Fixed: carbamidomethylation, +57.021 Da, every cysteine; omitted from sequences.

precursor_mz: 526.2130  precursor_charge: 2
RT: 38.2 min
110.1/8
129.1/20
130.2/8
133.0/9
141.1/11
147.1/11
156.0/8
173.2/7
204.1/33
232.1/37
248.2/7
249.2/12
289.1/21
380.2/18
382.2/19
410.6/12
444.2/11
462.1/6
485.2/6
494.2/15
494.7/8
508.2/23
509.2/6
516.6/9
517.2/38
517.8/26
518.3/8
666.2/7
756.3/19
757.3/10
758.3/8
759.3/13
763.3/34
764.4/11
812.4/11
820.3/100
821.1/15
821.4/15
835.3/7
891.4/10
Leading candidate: CAGPGEM(ox)ADK
Conf.: 0.99
Calculated mass: 1050.4110 Da
Error: +0.4 ppm
Explained intensity: 58%
Backbone bonds with an ion: 5 of 9
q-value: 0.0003
Observed mass: 1050.411 Da
Order not shown by the fragments: G5-D9
Ions assigned: 147.1 y1 | 666.2 y6 | 763.3 y7 | 382.2 y7^2+ | 820.3 y8 | 410.6 y8^2+ | 891.4 y9 | 232.1 b2 | 289.1 b3 | 129.1 y1-H2O | 462.1 y4-H2O | 133.0 a1 | 204.1 a2 | 517.2 prec-H2O^2+ | 764.4 y7 13C | 821.1 y8 13C

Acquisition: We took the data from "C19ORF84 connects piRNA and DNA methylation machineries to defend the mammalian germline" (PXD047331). The biological source of the sample is Mus musculus. The proteins were cleaved with trypsin. Spectra from Orbitrap Fusion Lumos, fragmentation method HCD. Fragment masses are of low resolution, good to about 0.5 m/z.